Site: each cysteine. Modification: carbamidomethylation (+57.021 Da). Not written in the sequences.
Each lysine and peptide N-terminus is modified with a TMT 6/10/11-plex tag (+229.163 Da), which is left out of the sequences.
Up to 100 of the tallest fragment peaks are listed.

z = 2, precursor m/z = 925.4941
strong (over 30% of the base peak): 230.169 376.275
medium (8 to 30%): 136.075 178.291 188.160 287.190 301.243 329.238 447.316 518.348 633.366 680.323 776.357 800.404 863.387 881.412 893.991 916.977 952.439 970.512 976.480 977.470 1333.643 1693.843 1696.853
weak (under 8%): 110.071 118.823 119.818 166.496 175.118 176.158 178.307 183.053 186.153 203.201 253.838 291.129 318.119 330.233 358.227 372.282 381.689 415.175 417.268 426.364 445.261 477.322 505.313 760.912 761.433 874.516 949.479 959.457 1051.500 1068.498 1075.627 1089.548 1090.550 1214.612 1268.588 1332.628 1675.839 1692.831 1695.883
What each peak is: 230.169 -> intact tag, 287.190 -> b1, 330.233 -> a2, 358.227 -> b2, 376.275 -> y1, 417.268 -> a3, 445.261 -> b3, 447.316 -> y2, 518.348 -> y3, 633.366 -> y4, 761.433 -> y5, 776.357 -> b6, 863.387 -> b7, 874.516 -> y6, 916.977 -> parent-NH3++, 976.480 -> b8, 1089.548 -> b9, 1090.550 -> b9 isotope, 1332.628 -> b11
Sequence: GASSEDSLLQDAAK 0.99
Mods: only the fixed ones | Molecular formula: C72[13C]8H134N18[15N]2O29 | Theoretical neutral mass: 1848.9835 Da | Intensity explained: 48% | Backbone bonds with an ion: 11 of 13 | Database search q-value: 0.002 | Organism: Mus musculus | Measured neutral mass: 1848.974 Da | Termini: one end was not made by the enzyme

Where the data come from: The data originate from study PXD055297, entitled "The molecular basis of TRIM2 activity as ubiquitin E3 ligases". The study's record names Homo sapiens and Mus musculus. Recorded for this sample: method: TMT isobaric labelling, high pH reversed-phase fractionation, nanoLC-MS/MS DDA; fraction: fraction 7. The digest was prepared with trypsin. Peptides were fragmented with HCD.